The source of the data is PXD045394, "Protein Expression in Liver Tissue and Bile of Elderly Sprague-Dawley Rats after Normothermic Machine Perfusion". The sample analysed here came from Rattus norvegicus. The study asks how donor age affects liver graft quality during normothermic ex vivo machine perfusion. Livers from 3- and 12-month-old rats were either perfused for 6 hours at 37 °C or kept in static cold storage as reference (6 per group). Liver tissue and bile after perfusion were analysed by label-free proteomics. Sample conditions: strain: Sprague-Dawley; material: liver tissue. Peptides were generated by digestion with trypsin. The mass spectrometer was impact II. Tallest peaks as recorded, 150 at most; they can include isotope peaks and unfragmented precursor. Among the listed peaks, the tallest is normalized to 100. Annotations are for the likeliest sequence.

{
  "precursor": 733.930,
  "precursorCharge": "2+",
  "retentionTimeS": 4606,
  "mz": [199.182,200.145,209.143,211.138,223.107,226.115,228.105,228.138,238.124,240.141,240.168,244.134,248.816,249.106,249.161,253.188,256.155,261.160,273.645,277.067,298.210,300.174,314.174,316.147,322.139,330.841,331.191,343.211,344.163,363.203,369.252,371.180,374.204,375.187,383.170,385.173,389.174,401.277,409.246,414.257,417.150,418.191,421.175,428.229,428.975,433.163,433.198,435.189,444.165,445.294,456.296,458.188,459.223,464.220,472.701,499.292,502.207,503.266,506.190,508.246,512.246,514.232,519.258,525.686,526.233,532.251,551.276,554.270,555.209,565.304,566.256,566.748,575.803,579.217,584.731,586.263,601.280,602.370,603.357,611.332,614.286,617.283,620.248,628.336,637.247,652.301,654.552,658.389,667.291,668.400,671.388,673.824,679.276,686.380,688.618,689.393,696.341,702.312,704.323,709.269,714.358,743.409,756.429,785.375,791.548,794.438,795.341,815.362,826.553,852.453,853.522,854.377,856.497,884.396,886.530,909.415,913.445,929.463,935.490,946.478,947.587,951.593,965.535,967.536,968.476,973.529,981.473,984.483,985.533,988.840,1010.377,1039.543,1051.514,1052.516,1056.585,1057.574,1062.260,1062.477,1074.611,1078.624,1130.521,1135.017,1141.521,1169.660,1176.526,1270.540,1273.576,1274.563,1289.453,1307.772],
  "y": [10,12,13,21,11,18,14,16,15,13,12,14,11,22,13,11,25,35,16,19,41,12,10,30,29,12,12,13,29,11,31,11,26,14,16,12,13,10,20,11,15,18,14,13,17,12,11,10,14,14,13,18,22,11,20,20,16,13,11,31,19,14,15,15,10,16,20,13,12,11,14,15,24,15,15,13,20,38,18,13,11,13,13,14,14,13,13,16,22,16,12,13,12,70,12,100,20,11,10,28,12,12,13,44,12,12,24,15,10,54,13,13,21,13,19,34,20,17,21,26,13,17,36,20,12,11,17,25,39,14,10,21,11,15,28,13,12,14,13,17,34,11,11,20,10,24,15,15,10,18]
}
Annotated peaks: y6 at 686.380, y8 +GI at 856.497, y9 +E at 985.533, y10 +A at 1056.585, y11 +I at 1169.660, b3 +IAI at 298.210, b7 at 668.400, b11 at 1078.624, y9-H2O at 967.536, y10-NH3 at 1039.543
Match: IAIIAEGIPEALTR
Probability: 90%
Elemental formula: C66H115N17O20; Calculated mass: 1465.8504 Da; Bonds covered: 7 of 13; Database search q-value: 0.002; Specificity: one end was not made by the enzyme